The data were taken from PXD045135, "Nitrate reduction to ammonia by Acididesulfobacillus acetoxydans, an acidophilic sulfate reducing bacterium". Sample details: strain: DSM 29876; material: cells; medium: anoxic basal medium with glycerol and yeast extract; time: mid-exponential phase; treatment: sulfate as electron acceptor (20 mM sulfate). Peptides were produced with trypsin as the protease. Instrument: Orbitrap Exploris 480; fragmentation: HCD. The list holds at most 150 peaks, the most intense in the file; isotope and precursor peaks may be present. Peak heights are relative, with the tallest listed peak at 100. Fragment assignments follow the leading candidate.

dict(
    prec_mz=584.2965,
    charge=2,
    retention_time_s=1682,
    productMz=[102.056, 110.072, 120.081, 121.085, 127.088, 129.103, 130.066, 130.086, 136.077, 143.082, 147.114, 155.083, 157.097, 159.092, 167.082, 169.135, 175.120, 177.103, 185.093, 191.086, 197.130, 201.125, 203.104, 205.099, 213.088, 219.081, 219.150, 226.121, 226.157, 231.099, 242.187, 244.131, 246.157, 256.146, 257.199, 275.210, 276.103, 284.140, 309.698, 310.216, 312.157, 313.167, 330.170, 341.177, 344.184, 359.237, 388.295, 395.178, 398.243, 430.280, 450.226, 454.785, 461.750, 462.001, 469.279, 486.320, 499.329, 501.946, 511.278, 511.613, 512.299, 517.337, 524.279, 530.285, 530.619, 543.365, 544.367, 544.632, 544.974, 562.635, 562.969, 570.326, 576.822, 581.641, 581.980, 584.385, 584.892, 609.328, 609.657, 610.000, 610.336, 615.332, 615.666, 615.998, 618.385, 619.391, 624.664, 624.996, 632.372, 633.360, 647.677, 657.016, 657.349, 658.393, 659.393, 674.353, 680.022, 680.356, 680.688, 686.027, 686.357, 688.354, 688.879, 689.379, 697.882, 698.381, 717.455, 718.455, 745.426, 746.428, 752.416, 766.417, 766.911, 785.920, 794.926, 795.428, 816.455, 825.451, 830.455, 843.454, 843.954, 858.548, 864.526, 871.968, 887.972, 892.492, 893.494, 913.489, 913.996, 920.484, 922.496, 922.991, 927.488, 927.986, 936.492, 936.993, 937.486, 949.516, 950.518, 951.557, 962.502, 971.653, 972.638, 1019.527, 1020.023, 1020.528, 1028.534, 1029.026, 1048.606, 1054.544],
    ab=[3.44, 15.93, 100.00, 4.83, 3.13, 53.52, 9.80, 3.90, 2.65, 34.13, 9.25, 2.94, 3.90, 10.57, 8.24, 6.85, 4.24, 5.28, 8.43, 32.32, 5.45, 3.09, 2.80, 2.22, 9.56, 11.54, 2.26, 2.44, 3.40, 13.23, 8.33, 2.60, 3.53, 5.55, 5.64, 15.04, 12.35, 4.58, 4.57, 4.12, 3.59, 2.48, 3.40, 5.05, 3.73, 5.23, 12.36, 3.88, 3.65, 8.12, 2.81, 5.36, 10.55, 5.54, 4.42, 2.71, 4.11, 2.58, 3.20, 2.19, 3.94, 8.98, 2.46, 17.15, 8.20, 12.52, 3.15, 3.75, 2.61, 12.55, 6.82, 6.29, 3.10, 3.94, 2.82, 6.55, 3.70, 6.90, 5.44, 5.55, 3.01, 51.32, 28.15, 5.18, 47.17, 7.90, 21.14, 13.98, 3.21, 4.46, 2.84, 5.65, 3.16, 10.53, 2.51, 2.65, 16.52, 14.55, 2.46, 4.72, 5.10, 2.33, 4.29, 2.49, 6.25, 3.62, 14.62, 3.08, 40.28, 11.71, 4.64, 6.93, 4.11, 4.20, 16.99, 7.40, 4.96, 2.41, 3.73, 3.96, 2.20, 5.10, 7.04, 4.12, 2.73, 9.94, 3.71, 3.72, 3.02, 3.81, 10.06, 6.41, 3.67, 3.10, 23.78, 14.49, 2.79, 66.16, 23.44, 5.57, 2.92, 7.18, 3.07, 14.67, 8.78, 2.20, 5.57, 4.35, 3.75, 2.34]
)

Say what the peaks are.
175.120 [y1 +R]; 246.157 [y2 +A]; 430.280 [y4 +AI]; 543.365 [y5 +L]; 658.393 [y6 +D]; 745.426 [y7 +S]; 892.492 [y8 +F]; 949.516 [y9 +G]; 219.081 [b2 +SM]; 276.103 [b3 +G]; 191.086 [a2]; 120.081 [imm F]; 121.085 [imm F iso1]; 544.367 [y5 iso1]; 659.393 [y6 iso1]; 746.428 [y7 iso1]; 893.494 [y8 iso1]; 950.518 [y9 iso1]

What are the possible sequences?
1. SMGFSDLAIAR: confident, 99%